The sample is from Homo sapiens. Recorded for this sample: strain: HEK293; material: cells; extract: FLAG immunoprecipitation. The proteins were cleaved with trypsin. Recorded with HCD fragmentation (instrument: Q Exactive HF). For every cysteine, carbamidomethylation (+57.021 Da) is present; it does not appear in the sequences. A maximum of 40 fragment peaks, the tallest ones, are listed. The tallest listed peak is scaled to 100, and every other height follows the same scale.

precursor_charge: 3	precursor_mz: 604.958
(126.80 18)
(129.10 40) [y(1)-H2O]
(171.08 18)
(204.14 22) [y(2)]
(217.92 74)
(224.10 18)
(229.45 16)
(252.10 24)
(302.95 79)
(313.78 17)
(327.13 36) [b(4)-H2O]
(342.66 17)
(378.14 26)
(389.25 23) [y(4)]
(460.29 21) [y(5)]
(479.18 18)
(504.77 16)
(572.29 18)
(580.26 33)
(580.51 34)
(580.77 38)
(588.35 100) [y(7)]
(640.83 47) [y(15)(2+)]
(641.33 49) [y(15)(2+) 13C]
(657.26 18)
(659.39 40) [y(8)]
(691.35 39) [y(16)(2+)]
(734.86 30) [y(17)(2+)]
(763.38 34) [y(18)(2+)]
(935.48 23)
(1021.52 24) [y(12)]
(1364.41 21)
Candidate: EGTGSTATSSSSTAGAAGKGK
P(correct): 99%
Calculated mass: 1811.8497 Da
Bonds covered: 10 of 20
Source protein: Eukaryotic translation initiation factor 3 subunit H (EIF3H, O15372)
Location: 6-26
Taxon: Homo sapiens
Order not shown by the fragments: E1-T3, A7-S9, S10-T13, G15-A16, G18-K19, G20-K21